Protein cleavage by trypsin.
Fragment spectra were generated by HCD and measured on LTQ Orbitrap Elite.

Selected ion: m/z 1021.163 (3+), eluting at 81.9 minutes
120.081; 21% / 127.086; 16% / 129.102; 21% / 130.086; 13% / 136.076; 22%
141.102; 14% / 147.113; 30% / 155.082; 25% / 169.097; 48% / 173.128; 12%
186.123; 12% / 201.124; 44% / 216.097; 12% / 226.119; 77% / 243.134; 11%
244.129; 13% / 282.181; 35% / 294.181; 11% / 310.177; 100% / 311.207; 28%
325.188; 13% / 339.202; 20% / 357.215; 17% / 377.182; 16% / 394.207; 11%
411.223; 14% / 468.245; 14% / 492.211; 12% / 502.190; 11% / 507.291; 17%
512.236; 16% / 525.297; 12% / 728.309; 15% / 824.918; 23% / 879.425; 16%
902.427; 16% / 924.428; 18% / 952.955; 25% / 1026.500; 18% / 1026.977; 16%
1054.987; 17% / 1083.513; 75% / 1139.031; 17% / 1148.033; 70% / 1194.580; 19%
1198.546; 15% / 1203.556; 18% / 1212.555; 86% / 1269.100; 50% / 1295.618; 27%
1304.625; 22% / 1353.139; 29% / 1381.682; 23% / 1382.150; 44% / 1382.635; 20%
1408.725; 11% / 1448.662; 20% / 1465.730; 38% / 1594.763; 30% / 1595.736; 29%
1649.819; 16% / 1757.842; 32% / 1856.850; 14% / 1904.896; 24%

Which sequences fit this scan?
LSVGPALEEGGFFYEGLTNRPVSESDYK [99%]

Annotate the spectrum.
310.177 is y_2 | 1212.555 is y_21++ | 226.119 is internal-GPA | 1083.513 is y_19++ | 1148.033 is y_20++ | 1269.100 is y_22++ | 169.097 is internal-PA | 201.124 is b_2 | 1465.730 is y_13 | 282.181 is b_3-H2O | 1757.842 is y_15 | 1594.763 is y_14 | 147.113 is y_1 | 1353.139 is y_24++ | 1295.618 is y_11 | 952.955 is y_16++ | 155.082 is internal-GP | 1904.896 is y_16 | 136.076 is immonium Y | 1304.625 is y_23++ | 129.102 is y_1-H2O | 120.081 is immonium F | 339.202 is b_4-H2O | 1194.580 is y_10 | 1203.556 is y_21-H2O++ | 924.428 is y_8 | 1026.500 is y_17++ | 507.291 is b_6-H2O | 1054.987 is y_18++ | 1139.031 is y_20-H2O++ | 357.215 is b_4 | 879.425 is y_15++ | 512.236 is y_4 | 127.086 is internal-GP-CO | 728.309 is y_6 | 411.223 is internal-PALE | 141.102 is internal-PA-CO | 130.086 is y_1-NH3 | 244.129 is internal-SVG | 325.188 is internal-VGPA | 216.097 is internal-TN | 173.128 is a_2 | 525.297 is b_6 | 243.134 is internal-LE | 1408.725 is y_12

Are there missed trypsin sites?
None.

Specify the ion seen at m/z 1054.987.
The peak at m/z 1054.987 comes from y_18++, that is, the last 18 residues (GFFYEGLTNRPVSESDYK), charge 2+.